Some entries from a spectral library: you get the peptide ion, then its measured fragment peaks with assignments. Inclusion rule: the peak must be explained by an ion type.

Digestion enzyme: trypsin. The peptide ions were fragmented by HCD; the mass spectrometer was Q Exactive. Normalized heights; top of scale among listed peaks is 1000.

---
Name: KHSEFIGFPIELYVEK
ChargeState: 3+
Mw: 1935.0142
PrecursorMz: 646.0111
mz: [102.06, 110.07, 120.08, 129.10, 130.09, 136.08, 147.11, 177.10, 258.14, 266.16, 276.15, 340.19, 375.22, 406.20, 495.78, 496.28, 501.21, 538.28, 616.33, 651.38, 780.41, 799.40, 893.49, 946.48, 990.55]
intensity: [34, 328, 1000, 293, 69, 195, 155, 69, 103, 60, 91, 186, 113, 59, 87, 96, 29, 112, 56, 99, 220, 121, 119, 108, 154]
ion: ["imm E", "imm H", "imm F", "y1-H2O", "y1-NH3", "imm Y", "y1", "b3^2", "y2-H2O", "b2", "y2", "int. PIE", "y3", "int. ELY", "y8^2", "y8^2 13C", "int. HSEF", "y4", "int. PIELY", "y5", "y6", "b7", "y7", "b8", "y8"]
Certainty: confident